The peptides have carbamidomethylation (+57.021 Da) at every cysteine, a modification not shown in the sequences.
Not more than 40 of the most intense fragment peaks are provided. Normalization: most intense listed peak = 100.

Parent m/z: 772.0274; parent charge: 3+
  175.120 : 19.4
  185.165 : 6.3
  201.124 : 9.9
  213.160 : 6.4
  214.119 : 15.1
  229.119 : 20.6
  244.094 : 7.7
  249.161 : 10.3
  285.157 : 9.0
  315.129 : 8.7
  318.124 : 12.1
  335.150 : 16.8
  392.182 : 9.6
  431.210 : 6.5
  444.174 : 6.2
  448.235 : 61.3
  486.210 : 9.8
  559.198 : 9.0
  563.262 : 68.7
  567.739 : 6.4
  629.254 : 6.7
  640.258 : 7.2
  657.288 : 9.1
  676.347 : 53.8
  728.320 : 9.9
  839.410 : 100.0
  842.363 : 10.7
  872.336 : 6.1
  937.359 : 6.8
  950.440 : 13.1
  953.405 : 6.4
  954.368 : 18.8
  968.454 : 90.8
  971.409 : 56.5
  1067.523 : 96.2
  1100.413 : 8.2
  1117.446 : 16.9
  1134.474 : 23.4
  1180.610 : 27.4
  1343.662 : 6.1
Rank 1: VNAQDEANEYIVEYLDLCR (prob. 99%)
Formula: C99H152N26O36S | Precursor mass error: +0.9 ppm | Share of listed intensity explained: 91% | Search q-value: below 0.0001 | From protein: COP9 signalosome complex subunit 5 (RRI1, Q4IJM4) | Neutral mass: 2313.060 Da | Order not shown by the fragments: V1-N2, Q4-E6
Matched peaks:
  175.120 : 19.4 [y1]
  185.165 : 6.3 [int. IV-CO]
  201.124 : 9.9 [int. VE-CO]
  213.160 : 6.4 [int. IV]
  214.119 : 15.1 [b2]
  229.119 : 20.6 [int. VE]
  244.094 : 7.7 [int. QD]
  249.161 : 10.3 [unknown]
  285.157 : 9.0 [b3]
  315.129 : 8.7 [int. AQD]
  318.124 : 12.1 [y2-NH3]
  335.150 : 16.8 [y2]
  392.182 : 9.6 [int. VEY]
  431.210 : 6.5 [y3-NH3]
  444.174 : 6.2 [int. AQDE]
  448.235 : 61.3 [y3]
  486.210 : 9.8 [unknown]
  559.198 : 9.0 [unknown]
  563.262 : 68.7 [y4]
  567.739 : 6.4 [unknown]
  629.254 : 6.7 [unknown]
  640.258 : 7.2 [b6-NH3]
  657.288 : 9.1 [b6]
  676.347 : 53.8 [y5]
  728.320 : 9.9 [b7]
  839.410 : 100.0 [y6]
  842.363 : 10.7 [b8]
  872.336 : 6.1 [unknown]
  937.359 : 6.8 [unknown]
  950.440 : 13.1 [y7-H2O]
  953.405 : 6.4 [b9-H2O]
  954.368 : 18.8 [unknown]
  968.454 : 90.8 [y7]
  971.409 : 56.5 [b9]
  1067.523 : 96.2 [y8]
  1100.413 : 8.2 [unknown]
  1117.446 : 16.9 [b10-NH3]
  1134.474 : 23.4 [b10]
  1180.610 : 27.4 [y9]
  1343.662 : 6.1 [y10]

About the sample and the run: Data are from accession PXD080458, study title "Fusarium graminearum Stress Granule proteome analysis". The biological source of the sample is Fusarium graminearum. The sample: extract: stress granule-enriched fraction. Protease used: trypsin. Which instrument? Q Exactive.